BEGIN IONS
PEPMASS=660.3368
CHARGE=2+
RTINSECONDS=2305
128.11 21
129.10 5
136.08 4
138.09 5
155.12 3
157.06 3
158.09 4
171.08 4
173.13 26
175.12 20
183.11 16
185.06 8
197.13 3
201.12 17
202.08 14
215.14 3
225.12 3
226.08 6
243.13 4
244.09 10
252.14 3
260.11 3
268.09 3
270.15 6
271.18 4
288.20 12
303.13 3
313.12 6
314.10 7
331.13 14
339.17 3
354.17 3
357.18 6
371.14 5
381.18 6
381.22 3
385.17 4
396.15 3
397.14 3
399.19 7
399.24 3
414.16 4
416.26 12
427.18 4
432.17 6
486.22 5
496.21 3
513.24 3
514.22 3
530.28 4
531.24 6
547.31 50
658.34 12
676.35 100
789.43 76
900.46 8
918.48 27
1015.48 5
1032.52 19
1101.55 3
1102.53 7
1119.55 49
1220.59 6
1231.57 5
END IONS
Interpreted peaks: 158.09: y(1)-NH3+; 173.13: a(2)+; 175.12: y(1)+; 183.11: b(2)-H2O+; 201.12: b(2)+; 202.08: internal-SN; 215.14: internal-EI-CO; 225.12: internal-EI-H2O; 226.08: internal-NE-H2O; 243.13: internal-EI; 244.09: internal-NE; 260.11: internal-MQ; 270.15: b(3)-H2O+; 271.18: y(2)-NH3+; 288.20: y(2)+; 303.13: internal-TSN; 313.12: internal-SNE-H2O; 331.13: internal-SNE; 339.17: internal-NEI-H2O; 357.18: internal-NEI; 385.17: b(4)-NH3+; 399.24: y(3)-NH3+; 416.26: y(3)+; 432.17: internal-TSNE; 486.22: internal-NEIE; 513.24: b(5)-H2O+; 514.22: b(5)-NH3+; 530.28: y(4)-NH3+; 531.24: b(5)+; 547.31: y(4)+; 658.34: y(5)-H2O+; 676.35: y(5)+; 789.43: y(6)+; 900.46: y(7)-H2O+; 918.48: y(7)+; 1015.48: y(8)-NH3+; 1032.52: y(8)+; 1101.55: y(9)-H2O+; 1102.53: y(9)-NH3+; 1119.55: y(9)+; 1220.59: y(10)+
Proposed peptide: VTSNEIEMQLR
Confidence in the match: 99%
Error: +3.0 ppm; Explained intensity: 84%; Protein: Centrosomal protein of 76 kDa (CEP76, Q8TAP6); Location: 523-533; Measured neutral mass: 1318.659 Da

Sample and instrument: Sampled organism(s): Homo sapiens. Fragmentation method: HCD.